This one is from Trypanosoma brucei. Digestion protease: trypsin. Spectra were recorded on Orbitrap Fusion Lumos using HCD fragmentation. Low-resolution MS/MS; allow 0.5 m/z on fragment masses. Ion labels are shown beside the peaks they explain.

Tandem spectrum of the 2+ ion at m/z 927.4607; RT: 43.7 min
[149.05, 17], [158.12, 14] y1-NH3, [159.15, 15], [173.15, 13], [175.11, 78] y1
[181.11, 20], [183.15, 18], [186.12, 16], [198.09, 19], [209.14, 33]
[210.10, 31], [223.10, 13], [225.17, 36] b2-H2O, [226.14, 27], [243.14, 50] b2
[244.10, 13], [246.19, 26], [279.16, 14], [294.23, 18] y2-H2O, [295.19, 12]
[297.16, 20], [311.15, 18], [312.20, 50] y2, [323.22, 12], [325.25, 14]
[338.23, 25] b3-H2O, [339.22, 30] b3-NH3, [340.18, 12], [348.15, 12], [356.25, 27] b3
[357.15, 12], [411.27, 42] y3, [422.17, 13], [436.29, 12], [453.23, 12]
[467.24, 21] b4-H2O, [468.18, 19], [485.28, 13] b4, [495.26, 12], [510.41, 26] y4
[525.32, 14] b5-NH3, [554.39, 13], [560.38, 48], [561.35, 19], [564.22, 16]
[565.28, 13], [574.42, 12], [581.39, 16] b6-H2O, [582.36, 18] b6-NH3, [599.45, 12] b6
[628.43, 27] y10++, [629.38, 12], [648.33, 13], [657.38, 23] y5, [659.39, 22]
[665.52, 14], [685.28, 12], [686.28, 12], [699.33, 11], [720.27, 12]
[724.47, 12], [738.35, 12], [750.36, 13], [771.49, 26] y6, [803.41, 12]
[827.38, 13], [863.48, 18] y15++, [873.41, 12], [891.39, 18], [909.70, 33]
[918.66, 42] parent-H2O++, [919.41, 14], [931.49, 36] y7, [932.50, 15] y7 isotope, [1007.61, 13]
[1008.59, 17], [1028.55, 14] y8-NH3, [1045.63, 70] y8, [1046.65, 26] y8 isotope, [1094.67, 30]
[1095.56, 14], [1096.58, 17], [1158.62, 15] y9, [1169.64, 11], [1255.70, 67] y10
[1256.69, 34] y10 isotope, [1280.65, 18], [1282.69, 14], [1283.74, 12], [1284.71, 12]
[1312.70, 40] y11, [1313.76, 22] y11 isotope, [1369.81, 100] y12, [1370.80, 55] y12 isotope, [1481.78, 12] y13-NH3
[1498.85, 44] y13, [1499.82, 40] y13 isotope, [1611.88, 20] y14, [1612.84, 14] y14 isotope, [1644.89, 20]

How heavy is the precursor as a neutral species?
Neutral mass: 1852.907 Da; formula: (m/z − 1.00728) × 2.

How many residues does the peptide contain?
Residues: 16.

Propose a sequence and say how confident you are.
QNLEGGPINC(cam)NFVVHR
Match confidence: confident, 99%

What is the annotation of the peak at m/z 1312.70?
The signal at m/z 1312.70 is annotated y11: the last 11 residues (GPINCNFVVHR), charge 1+.

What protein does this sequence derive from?
C2 domain-containing protein (Tb07.28B13.500, Q57WH0), residues 271 to 286.

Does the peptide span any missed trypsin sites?
No missed cleavages.

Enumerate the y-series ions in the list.
y1, y2, y3, y4, y5, y6, y7, y8, y9, y10, y11, y12, y13, y14 and y15.